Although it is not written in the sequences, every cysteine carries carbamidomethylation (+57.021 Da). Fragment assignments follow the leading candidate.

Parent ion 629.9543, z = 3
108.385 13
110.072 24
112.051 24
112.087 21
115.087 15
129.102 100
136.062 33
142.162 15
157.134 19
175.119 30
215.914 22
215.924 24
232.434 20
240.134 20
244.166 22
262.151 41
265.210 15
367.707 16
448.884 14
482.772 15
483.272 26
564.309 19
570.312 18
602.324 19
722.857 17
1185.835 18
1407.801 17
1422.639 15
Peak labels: none
Possible peptides: no peptide assigned

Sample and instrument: The sample material stems from Homo sapiens. The sample: material: cultured cells (cell line). Data acquired on Q Exactive HF.